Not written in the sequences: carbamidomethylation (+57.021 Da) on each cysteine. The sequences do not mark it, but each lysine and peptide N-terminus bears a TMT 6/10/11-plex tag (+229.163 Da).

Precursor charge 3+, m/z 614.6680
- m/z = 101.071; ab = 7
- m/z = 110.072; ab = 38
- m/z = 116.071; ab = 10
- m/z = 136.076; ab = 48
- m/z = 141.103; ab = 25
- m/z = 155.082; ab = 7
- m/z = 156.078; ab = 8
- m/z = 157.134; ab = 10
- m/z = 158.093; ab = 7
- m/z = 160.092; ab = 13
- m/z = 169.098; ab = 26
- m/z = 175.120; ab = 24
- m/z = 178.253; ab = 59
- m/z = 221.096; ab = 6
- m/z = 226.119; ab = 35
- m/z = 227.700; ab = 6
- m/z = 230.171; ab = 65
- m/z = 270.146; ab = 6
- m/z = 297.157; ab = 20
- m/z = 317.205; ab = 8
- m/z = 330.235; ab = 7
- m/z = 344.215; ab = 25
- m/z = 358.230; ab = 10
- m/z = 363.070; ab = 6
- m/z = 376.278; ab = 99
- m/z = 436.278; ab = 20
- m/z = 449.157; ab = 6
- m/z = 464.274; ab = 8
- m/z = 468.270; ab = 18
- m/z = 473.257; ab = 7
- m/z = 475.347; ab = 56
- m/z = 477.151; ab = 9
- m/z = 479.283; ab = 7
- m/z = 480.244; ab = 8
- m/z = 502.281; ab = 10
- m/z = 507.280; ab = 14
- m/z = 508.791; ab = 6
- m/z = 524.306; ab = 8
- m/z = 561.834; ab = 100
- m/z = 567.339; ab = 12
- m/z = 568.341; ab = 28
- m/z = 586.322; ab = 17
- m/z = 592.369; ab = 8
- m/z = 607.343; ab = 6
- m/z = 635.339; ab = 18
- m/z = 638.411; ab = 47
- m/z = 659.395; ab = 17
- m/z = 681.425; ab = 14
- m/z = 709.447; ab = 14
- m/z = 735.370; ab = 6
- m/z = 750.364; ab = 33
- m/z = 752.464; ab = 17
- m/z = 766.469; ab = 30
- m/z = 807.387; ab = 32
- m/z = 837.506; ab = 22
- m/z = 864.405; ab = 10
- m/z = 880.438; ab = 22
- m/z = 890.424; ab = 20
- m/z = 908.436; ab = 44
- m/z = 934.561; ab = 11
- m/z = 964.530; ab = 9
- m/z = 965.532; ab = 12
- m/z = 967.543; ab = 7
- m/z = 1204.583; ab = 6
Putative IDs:
1. NYQDGTPAGAYVK: very strong
Modifications: only the fixed ones; Molecular formula: C77[13C]8H130N18[15N]2O25; Monoisotopic mass: 1840.9725 Da; Precursor error: +5.2 ppm; Explained intensity: 56%; Source protein: Nitroreductase (Dhaf_1183, B8G126); Position in protein: 119-131; Species: Desulfitobacterium hafniense; Observed mass: 1840.982 Da; Residues the ladder does not order: none
Fragment ions:
| m/z | ion |
|---|---|
| 376.278 | y1 |
| 230.171 | intact tag |
| 475.347 | y2 |
| 136.076 | immonium Y |
| 638.411 | y3 |
| 908.436 | b6 |
| 226.119 | internal PAG |
| 750.364 | b4 |
| 807.387 | b5 |
| 766.469 | y5 |
| 169.098 | internal PA |
| 141.103 | internal PA-CO |
| 344.215 | b1 |
| 880.438 | a6 |
| 837.506 | y6 |
| 890.424 | b6-H2O |
| 297.157 | internal PAGA |
| 635.339 | b3 |
| 507.280 | b2 |
| 709.447 | y4 |
| 934.561 | y7 |
| 101.071 | immonium Q |
| 479.283 | a2 |
| 270.146 | internal TPA |
| 607.343 | a3 |
| 1204.583 | b10 |

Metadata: The sample was prepared from Desulfitobacterium hafniense DCB-2. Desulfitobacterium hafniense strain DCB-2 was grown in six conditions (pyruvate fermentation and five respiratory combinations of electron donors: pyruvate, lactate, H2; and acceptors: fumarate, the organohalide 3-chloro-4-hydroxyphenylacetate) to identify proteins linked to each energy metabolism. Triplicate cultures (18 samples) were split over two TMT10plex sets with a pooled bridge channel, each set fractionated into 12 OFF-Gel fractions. The sample: strain: DCB-2; material: cells; extract: OFF-Gel peptide fraction; fraction: 04. The enzyme used for digestion was trypsin. Instrument: Orbitrap Fusion Lumos, HCD.